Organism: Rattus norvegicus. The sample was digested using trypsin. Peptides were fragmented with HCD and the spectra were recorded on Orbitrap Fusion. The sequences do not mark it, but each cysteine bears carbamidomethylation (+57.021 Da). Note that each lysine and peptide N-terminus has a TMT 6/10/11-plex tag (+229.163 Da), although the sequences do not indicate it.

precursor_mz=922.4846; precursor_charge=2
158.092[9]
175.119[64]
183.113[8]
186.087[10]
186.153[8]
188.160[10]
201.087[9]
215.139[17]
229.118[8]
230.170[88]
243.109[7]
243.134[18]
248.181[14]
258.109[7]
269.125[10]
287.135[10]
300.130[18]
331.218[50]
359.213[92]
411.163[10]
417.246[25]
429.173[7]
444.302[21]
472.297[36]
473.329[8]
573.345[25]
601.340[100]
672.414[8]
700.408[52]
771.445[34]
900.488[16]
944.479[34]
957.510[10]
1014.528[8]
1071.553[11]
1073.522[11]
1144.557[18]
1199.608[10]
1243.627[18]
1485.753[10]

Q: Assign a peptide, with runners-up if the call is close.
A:
  ELEVAEGGGQVELER, 0.99

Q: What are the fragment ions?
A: 601.340 (b3) | 359.213 (b1) | 230.170 (cleaved tag) | 175.119 (y1) | 700.408 (b4) | 331.218 (a1) | 472.297 (b2) | 771.445 (b5) | 944.479 (y9) | 417.246 (y3) | 573.345 (a3) | 444.302 (a2) | 1144.557 (y11) | 300.130 (GGGQ internal) | 243.134 (LE internal) | 1243.627 (y12) | 215.139 (LE-28 internal) | 900.488 (b6) | 1073.522 (y10) | 1071.553 (b9) | 186.087 (GQ internal) | 1485.753 (y14) | 1199.608 (b10) | 957.510 (b7) | 287.135 (y2-17) | 201.087 (AE internal) | 158.092 (y1-17) | 229.118 (EV internal) | 672.414 (a4) | 1014.528 (b8) | 258.109 (AEG internal) | 243.109 (GGQ internal)

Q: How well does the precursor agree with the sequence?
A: The calculated value is m/z 922.4836, and the resulting error is +1.1 ppm.

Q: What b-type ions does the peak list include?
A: b1, b2, b3, b4, b5, b6, b7, b8, b9 and b10.